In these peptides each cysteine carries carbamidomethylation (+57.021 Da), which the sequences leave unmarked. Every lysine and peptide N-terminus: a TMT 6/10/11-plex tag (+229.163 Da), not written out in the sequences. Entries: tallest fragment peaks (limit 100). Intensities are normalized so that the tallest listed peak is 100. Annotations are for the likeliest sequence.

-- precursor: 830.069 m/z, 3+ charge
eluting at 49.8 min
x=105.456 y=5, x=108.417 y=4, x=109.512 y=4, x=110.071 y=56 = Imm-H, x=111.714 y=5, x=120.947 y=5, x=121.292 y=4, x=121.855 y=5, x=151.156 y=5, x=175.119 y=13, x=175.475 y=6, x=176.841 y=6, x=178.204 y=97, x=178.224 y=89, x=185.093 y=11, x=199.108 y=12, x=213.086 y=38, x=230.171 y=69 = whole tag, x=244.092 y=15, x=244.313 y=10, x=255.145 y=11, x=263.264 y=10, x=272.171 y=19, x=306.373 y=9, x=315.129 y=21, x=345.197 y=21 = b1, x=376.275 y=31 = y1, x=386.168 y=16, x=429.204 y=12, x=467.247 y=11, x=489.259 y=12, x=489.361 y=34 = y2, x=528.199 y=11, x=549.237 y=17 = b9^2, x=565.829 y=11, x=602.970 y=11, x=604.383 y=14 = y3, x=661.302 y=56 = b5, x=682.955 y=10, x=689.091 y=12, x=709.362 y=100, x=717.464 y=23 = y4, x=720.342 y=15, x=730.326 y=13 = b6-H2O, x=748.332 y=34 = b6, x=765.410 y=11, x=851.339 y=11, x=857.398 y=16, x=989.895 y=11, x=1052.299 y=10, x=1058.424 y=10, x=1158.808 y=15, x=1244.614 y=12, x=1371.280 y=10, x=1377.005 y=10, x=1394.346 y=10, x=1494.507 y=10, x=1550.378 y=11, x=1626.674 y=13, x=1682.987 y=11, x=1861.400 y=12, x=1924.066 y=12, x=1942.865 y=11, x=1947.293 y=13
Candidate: DGSGDSHPDFPEDADIDLK (99%)
Modifications: only the fixed ones
Formula: C101[13C]8H164N24[15N]2O40
Monoisotopic mass: 2487.1807 Da
Share of listed intensity explained: 30%
Bond coverage: 8 of 18
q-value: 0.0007
Protein: Peptidyl-prolyl cis-trans isomerase D (Ppid, Q9CR16)
Taxon: Mus musculus
Observed mass: 2487.185 Da
Order not fixed by the main ion series: G2-D5, H7-D9, F10-D15

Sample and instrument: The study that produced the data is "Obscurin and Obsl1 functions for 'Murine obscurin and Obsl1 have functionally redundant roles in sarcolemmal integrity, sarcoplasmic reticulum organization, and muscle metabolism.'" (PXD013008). This sample is of Mus musculus origin. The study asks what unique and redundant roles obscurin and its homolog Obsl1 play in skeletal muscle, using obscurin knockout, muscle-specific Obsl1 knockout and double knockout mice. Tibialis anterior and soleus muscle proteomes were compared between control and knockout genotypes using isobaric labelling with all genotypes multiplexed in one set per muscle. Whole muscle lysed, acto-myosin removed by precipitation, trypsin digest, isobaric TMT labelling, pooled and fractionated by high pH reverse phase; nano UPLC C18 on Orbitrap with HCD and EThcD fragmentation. Sample details: run type: fraction series; material: tibialis anterior muscle. The proteins underwent trypsin digestion. Acquisition: HCD on LTQ Orbitrap Elite.